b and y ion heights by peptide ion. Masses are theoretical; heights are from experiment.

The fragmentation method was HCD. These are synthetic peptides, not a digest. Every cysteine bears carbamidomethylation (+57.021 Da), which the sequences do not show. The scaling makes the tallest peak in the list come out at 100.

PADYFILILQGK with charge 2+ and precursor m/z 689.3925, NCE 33
```text
147.113 [5] [y(1)]
169.097 [38] [b(2)]
204.134 [28] [y(2)]
284.124 [100] [b(3)]
332.193 [27] [y(3)]
445.277 [47] [y(4)]
447.187 [29] [b(4)]
558.361 [28] [y(5)]
594.256 [26] [b(5)]
671.445 [37] [y(6)]
707.340 [18] [b(6)]
784.529 [32] [y(7)]
820.424 [16] [b(7)]
931.598 [27] [y(8)]
933.508 [5] [b(8)]
1046.592 [1] [b(9)]
1094.661 [11] [y(9)]
1209.688 [20] [y(10)]
1280.725 [13] [y(11)]
```

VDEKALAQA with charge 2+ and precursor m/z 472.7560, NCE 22
```text
218.114 [75] [y(2)]
289.151 [66] [y(3)]
364.203 [21] [b(7)^2]
402.235 [8] [y(4)]
428.232 [53] [b(8)^2]
473.272 [55] [y(5)]
543.277 [15] [b(5)]
656.361 [81] [b(6)]
727.398 [100] [b(7)]
855.457 [8] [b(8)]
```

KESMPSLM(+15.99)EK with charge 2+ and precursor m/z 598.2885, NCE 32
```text
147.113 [13] [y(1)]
258.145 [32] [b(2)]
276.155 [11] [y(2)]
345.177 [5] [b(3)]
360.683 [4] [y(6)^2]
423.191 [17] [y(3)]
476.217 [14] [b(4)]
536.275 [7] [y(4)]
623.307 [9] [y(5)]
660.302 [3] [b(6)]
720.360 [100] [y(6)]
773.386 [9] [b(7)]
851.400 [11] [y(7)]
920.422 [8] [b(8)]
938.432 [60] [y(8)]
1049.464 [11] [b(9)]
1067.475 [37] [y(9)]
```

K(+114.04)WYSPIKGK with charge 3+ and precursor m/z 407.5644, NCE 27
```text
147.113 [6] [y(1)]
166.618 [1] [y(3)^2]
204.134 [19] [y(2)]
215.116 [3] [b(2)^2]
271.687 [44] [y(5)^2]
315.203 [21] [y(6)^2]
332.229 [40] [y(3)]
340.164 [2] [b(4)^2]
396.734 [15] [y(7)^2]
429.224 [18] [b(2)]
445.313 [19] [y(4)]
489.774 [13] [y(8)^2]
542.366 [100] [y(5)]
592.288 [27] [b(3)]
629.398 [56] [y(6)]
679.320 [11] [b(4)]
792.461 [24] [y(7)]
978.541 [9] [y(8)]
```

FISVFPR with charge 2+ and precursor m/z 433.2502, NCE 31
```text
175.119 [5] [y(1)]
261.160 [6] [b(2)]
272.172 [5] [y(2)]
348.192 [1] [b(3)]
419.240 [8] [y(3)]
518.309 [7] [y(4)]
605.341 [100] [y(5)]
718.425 [6] [y(6)]
```

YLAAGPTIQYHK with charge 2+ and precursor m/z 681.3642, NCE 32
```text
147.113 [7] [y(1)]
277.155 [100] [b(2)]
284.172 [16] [y(2)]
348.192 [56] [b(3)]
419.229 [4] [b(4)]
443.743 [22] [y(7)^2]
447.235 [18] [y(3)]
472.253 [32] [y(8)^2]
476.250 [3] [b(5)]
507.772 [18] [y(9)^2]
543.291 [21] [y(10)^2]
575.294 [19] [y(4)]
599.833 [7] [y(11)^2]
688.378 [9] [y(5)]
789.425 [7] [y(6)]
886.478 [47] [y(7)]
943.500 [75] [y(8)]
1014.537 [49] [y(9)]
1085.574 [76] [y(10)]
1198.658 [4] [y(11)]
```

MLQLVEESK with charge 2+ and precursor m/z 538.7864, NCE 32
```text
147.113 [12] [y(1)]
234.145 [44] [y(2)]
245.132 [55] [b(2)]
296.153 [5] [y(5)^2]
363.187 [32] [y(3)]
373.190 [47] [b(3)]
416.724 [5] [y(7)^2]
473.266 [5] [y(8)^2]
486.274 [7] [b(4)]
492.230 [58] [y(4)]
585.343 [2] [b(5)]
591.298 [73] [y(5)]
704.383 [100] [y(6)]
832.441 [95] [y(7)]
945.525 [32] [y(8)]
```